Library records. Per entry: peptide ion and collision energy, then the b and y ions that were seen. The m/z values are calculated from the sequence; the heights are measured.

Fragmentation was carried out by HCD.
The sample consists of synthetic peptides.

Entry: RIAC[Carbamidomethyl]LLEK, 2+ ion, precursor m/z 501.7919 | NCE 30
147.11 589 y1+
251.13 88 b4++
270.19 10 b2+
276.16 404 y2+
307.68 118 b5++
341.23 40 b3+
364.22 50 b6++
389.24 121 y3+
428.74 9 b7++
501.26 461 b4+
614.34 895 b5+
727.43 999 b6+
733.39 50 y6+
846.48 52 y7+
856.47 932 b7+

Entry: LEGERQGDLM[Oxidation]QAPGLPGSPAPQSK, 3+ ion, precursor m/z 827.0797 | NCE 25
147.11 8 y1+
234.14 23 y2+
243.13 71 b2+
300.16 11 b3+
314.18 14 y6++
357.69 5 y7++
362.20 5 y3+
386.20 3 y8++
429.20 11 b4+
434.73 411 y9++
443.21 14 b8++
459.26 155 y4+
491.27 41 y10++
499.75 37 b9++
530.29 10 y5+
568.31 719 y12++
573.27 141 b10++
585.30 35 b5+
603.83 77 y13++
627.35 169 y6+
637.30 411 b11++
667.86 12 y14++
672.81 717 b12++
713.36 26 b6+
714.38 44 y7+
721.34 23 b13++
749.85 130 b14++
770.38 14 b7+
771.40 71 y8+
806.39 205 b15++
854.92 4 b16++
855.43 5 y17++
868.45 999 y9+
885.41 74 b8+
926.95 11 b18++
981.54 28 y10+
998.49 59 b9+
1010.99 11 b20++
1038.56 56 y11+
1119.05 21 y22++
1135.61 759 y12+
1145.53 77 b10+
1183.57 4 y23++
1206.65 43 y13+
1273.58 39 b11+
1334.71 13 y14+
1344.62 269 b12+
1498.70 9 b14+
1611.78 55 b15+

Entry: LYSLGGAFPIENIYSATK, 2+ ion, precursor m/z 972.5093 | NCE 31
147.11 57 y1+
248.16 38 y2+
277.15 182 b2+
319.20 18 y3+
364.19 255 b3+
406.23 98 y4+
534.29 23 b5+
568.30 85 y10++
569.29 153 y5+
641.84 62 y11++
662.35 49 b7+
682.38 51 y6+
796.42 86 y7+
809.42 34 b8+
925.46 113 y8+
1038.55 45 y9+
1135.60 999 y10+
1282.67 316 y11+
1353.70 78 y12+
1410.73 146 y13+
1467.75 300 y14+
1580.83 48 y15+
1667.86 49 y16+

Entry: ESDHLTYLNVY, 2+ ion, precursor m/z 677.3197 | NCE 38
182.08 917 y1+
281.15 328 y2+
469.17 936 b4+
537.25 91 b9++
582.25 999 b5+
683.30 915 b6+
846.36 999 b7+
959.45 551 b8+
1073.49 267 b9+

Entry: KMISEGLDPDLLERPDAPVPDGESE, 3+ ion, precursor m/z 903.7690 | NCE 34
148.06 216 y1+
235.09 519 y2+
260.14 49 b2+
373.23 162 b3+
460.26 38 b4+
589.30 78 b5+
633.24 999 y6+
646.32 29 b6+
759.41 88 b7+
799.42 30 b14++
829.36 37 y8+
874.43 315 b8+
905.46 113 b16++
940.97 98 b17++
989.50 62 b18++
1039.04 262 b19++
1086.51 45 b10+
1199.60 32 b11+

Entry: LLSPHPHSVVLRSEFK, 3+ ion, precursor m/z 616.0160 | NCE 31
147.11 105 y1+
227.18 518 b2+
294.18 241 y2+
314.21 140 b3+
435.24 57 b8++
532.81 22 y9++
548.32 56 b5+
601.34 219 y10++
649.86 975 y11++
666.36 24 y5+
718.39 579 y12++
766.92 596 y13++
776.93 128 b14++
779.44 65 y6+
810.44 999 y14++
850.47 30 b15++
866.98 410 y15++
878.51 107 y7+
977.58 76 y8+
1064.61 190 y9+
1201.67 119 y10+
1298.72 500 y11+

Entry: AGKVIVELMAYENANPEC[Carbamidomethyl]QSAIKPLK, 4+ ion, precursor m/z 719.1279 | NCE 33
147.11 522 y1+
257.16 219 b3+
260.20 121 y2+
356.23 219 b4+
357.25 999 y3+
405.76 112 b8++
469.31 179 b5+
471.28 144 b9++
485.34 420 y4+
568.38 149 b6+
635.84 790 y11++
692.87 255 y12++
697.42 876 b7+
728.38 282 y13++
756.50 180 y7+
785.41 574 y14++
810.51 990 b8+
849.93 479 y15++
915.46 200 b17++
931.46 505 y16++
966.98 228 y17++
1012.59 420 b10+
1044.59 204 y9+
1270.68 880 y11+
1384.73 147 y12+